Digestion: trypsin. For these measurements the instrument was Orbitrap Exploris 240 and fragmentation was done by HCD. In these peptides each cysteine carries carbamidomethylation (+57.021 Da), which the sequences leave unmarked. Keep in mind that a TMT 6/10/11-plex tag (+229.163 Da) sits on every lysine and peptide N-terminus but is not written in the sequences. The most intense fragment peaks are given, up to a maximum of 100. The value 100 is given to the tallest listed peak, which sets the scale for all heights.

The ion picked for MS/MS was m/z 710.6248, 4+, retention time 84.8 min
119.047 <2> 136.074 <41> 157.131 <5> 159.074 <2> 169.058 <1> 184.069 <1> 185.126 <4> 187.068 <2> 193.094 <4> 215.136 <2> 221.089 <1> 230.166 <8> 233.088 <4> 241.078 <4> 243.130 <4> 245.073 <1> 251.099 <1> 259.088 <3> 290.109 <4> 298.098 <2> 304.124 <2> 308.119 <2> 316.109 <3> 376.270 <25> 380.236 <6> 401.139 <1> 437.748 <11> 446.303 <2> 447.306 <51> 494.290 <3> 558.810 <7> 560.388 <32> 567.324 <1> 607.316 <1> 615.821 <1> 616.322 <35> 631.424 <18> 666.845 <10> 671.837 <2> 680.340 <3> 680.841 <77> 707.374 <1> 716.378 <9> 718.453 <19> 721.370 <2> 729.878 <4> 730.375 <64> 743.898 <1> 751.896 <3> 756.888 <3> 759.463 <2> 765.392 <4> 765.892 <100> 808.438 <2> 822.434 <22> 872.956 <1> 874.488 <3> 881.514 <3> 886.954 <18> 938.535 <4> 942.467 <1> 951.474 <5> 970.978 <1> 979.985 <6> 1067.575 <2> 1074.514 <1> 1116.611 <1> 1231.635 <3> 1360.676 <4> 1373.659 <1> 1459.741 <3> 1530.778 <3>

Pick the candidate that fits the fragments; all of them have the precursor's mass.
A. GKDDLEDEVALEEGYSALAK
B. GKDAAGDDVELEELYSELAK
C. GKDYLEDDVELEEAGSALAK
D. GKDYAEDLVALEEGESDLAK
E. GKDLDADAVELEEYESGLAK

Option A: GKDDLEDEVALEEGYSALAK. Looking at matched b and y ions, we get 27 for A, 5 for B, 7 for C, 5 for D and 6 for E.

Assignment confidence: very strong
Peak labels: Y immonium (136.074), int(AL-CO) (157.131), int(SA) (159.074), int(EG-H2O) (169.058), int(AL) (185.126), int(EG) (187.068), int(GY-CO) (193.094), int(LE-CO) (215.136), int(GY) (221.089), whole tag (230.166), int(YS-H2O) (233.088), int(EE-H2O) (241.078), int(LE) (243.130), int(ED) (245.073), int(YS) (251.099), int(EE) (259.088), int(GYS-H2O) (290.109), int(EEG-H2O) (298.098), int(GYS) (308.119), int(EEG) (316.109), y1 (376.270), b3(2+) (380.236), b4(2+) (437.748), y2 (447.306), b5(2+) (494.290), b6(2+) (558.810), y3 (560.388), b7-H2O(2+) (607.316), b7(2+) (616.322), y4 (631.424), b8-H2O(2+) (671.837), b8(2+) (680.841), y5 (718.453), b9-H2O(2+) (721.370), b9(2+) (730.375), b10-H2O(2+) (756.888), b3 (759.463), b10(2+) (765.892), b11(2+) (822.434), b4 (874.488), y6 (881.514), b12(2+) (886.954), y7 (938.535), b13-H2O(2+) (942.467), b13(2+) (951.474), b14-H2O(2+) (970.978), b14(2+) (979.985), y8 (1067.575), b6 (1116.611), b7 (1231.635), b8 (1360.676), b9 (1459.741), b10 (1530.778)